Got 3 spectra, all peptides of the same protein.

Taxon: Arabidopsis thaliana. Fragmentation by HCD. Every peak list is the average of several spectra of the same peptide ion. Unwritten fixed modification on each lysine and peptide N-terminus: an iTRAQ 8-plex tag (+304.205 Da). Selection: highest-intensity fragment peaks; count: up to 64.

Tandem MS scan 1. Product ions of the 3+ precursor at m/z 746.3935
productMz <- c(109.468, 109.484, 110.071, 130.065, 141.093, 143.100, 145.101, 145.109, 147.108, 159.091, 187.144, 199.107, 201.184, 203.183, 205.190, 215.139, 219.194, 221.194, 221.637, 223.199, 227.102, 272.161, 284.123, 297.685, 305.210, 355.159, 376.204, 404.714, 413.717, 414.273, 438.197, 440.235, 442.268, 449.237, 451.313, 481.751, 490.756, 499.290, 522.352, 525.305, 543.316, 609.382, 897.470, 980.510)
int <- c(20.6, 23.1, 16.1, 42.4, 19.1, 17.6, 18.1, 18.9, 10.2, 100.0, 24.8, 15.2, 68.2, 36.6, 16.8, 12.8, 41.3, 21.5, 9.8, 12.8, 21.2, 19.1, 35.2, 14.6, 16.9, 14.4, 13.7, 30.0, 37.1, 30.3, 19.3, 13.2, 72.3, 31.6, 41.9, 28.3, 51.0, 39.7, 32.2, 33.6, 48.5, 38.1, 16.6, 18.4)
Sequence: HTPEGATLESDWSAK
Certainty: almost certain
Marked peaks: 159.09 (immonium W) | 442.27 (b1) | 490.76 (b7-H2O++) | 543.32 (b2) | 451.31 (y1) | 609.38 (y3) | 413.72 (b5++) | 284.12 (internal PEG) | 525.31 (b2-H2O) | 522.35 (y2) | 449.24 (b6++) | 414.27 (a1) | 404.71 (b5-H2O++) | 187.14 (internal TL-CO) | 227.10 (internal PE) | 272.16 (b2++) | 980.51 (b7-H2O) | 305.21 (intact tag) | 897.47 (b6) | 110.07 (immonium H) | 199.11 (internal TP) | 355.16 (internal PEGA) | 376.20 (b4-H2O++) | 440.24 (b6-H2O++) | 215.14 (internal TL) | 221.64 (b1++)

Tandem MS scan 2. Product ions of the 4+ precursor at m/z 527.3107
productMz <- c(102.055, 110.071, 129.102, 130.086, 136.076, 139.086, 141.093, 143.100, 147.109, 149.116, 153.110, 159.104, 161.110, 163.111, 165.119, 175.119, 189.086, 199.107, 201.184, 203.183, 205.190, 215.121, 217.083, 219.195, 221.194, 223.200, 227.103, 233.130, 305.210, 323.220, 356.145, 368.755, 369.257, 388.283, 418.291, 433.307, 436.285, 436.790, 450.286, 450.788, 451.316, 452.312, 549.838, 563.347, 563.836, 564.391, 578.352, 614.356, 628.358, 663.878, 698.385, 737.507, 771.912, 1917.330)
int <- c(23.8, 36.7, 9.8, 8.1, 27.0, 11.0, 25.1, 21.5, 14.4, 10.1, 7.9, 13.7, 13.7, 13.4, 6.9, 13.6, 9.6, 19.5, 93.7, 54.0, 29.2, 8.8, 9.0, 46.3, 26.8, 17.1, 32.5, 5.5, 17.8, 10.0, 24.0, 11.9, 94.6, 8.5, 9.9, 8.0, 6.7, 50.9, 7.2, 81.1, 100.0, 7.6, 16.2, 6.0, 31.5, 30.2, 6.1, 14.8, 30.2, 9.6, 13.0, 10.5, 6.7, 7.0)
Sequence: KYPEEASELK
Certainty: almost certain
Marked peaks: 451.32 (y1) | 369.26 (b1++) | 450.79 (b2++) | 563.84 (b4++) | 628.36 (b5++) | 136.08 (immonium Y) | 356.15 (internal PEE) | 102.06 (immonium E) | 305.21 (intact tag) | 698.39 (b7-H2O++) | 737.51 (b1) | 663.88 (b6++) | 433.31 (y1-H2O) | 452.31 (y1 M+1) | 771.91 (b8++)

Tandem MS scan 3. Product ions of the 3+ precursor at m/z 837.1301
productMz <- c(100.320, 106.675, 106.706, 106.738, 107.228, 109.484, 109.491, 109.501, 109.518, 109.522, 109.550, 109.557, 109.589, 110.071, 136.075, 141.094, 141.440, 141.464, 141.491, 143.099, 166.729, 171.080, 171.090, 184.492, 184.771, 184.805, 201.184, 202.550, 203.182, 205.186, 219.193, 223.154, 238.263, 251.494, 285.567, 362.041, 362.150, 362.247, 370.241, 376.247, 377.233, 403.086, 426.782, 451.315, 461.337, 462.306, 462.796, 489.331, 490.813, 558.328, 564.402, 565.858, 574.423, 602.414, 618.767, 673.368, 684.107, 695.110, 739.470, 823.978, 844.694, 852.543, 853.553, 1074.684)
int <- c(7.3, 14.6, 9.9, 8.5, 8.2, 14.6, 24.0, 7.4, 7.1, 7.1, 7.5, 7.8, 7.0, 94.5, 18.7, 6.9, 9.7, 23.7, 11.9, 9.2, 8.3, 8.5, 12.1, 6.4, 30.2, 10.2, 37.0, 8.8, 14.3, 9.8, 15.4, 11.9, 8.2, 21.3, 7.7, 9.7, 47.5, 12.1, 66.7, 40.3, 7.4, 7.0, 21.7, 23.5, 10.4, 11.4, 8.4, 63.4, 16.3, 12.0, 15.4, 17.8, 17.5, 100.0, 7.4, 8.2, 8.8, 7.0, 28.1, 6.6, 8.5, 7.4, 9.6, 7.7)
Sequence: ALLHLAGYDSVQEEDLK
Certainty: almost certain
Marked peaks: 602.41 (b3) | 110.07 (immonium H) | 370.24 (b4++) | 489.33 (b2) | 376.25 (b1) | 739.47 (b4) | 451.32 (y1) | 426.78 (b5++) | 136.08 (immonium Y) | 574.42 (a3) | 490.81 (b7++) | 564.40 (y2) | 462.31 (b6++) | 461.34 (a2) | 673.37 (b10++) | 852.54 (b5)

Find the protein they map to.
Transketolase-1, chloroplastic (TKL-1, Q8RWV0).

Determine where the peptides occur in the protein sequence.
ALLHLAGYDSVQEEDLK (150-166), HTPEGATLESDWSAK (376-390), KYPEEASELK (397-406).

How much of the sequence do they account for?
42 of 741 amino acid residues (6%).